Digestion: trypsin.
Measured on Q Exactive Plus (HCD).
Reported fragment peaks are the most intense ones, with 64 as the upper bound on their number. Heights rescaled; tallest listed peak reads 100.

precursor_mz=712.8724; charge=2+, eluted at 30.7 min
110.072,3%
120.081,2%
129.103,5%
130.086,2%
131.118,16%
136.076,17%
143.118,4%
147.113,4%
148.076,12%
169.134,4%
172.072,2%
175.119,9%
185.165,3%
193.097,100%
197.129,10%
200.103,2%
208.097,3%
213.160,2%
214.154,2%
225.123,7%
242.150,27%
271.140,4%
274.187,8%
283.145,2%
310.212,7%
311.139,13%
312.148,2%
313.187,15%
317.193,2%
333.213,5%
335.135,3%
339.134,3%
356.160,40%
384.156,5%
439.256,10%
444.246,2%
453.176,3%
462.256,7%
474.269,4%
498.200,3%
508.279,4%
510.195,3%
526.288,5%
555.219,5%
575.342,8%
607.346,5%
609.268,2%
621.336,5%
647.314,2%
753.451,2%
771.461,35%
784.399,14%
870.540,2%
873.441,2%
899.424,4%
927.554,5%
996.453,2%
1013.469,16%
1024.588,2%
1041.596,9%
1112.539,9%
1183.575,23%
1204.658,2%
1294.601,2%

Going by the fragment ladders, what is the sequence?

The precursor at m/z 712.8724, charge 2+, has a neutral mass of 1423.730 Da.

In the y series, reading runs from the C-terminus and begins at water plus a proton (19.018):
y1 147.113: +128.095 = K
y3 333.213: +186.100 = tentatively S + V, order unknown
y4 462.256: +129.043 = E
y5 575.342: +113.086 = L/I
y7 771.461: +196.119 = tentatively P + V, order unknown
y 927.554: +156.093 = tentatively R, or G + V, order unknown
y 1041.596: +114.042 = N
y 1204.658: +163.062 = Y
The whole peptide (MH+) lies 220.08 above the last y ion, matching Y with the terminal +57.02

b series, reading in from the N-terminus, initial value a proton (1.007):
b 384.156: +383.149 = an unassigned stretch
b 498.200: +114.044 = N
b 555.219: +57.019 = G

Between the cleavages of b 555.219 and y 771.461, by the precursor mass: 99.06 = V

Putting the steps together: (cam)-YYNGV[196.119]LE[186.100]K. This is not a full sequence. Mass does not tell L from I, so L stands for either.

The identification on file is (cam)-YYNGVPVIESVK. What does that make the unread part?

196.119 Da is PV, whose residues add up to 196.121.
186.100 Da is SV, whose residues add up to 186.100.
Total: 1423.735 Da calculated, 1423.730 Da from the precursor.

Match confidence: 90%
Interpreted peaks: 129.10 y1-H2O, 130.09 y1-NH3, 136.08 immonium Y, 147.11 y1, 169.13 VP-CO internal, 172.07 NG internal, 185.17 VI-CO internal, 193.10 a1, 197.13 VP internal, 213.16 VI internal, 271.14 NGV internal, 310.21 PVI internal, 333.21 y3, 335.14 YNG internal, 356.16 a2, 384.16 b2, 439.26 PVIE internal, 444.25 y4-H2O, 462.26 y4, 498.20 b3, 526.29 PVIES internal, 555.22 b4, 575.34 y5, 753.45 y7-H2O, 771.46 y7, 927.55 y9, 1041.60 y10, 1204.66 y11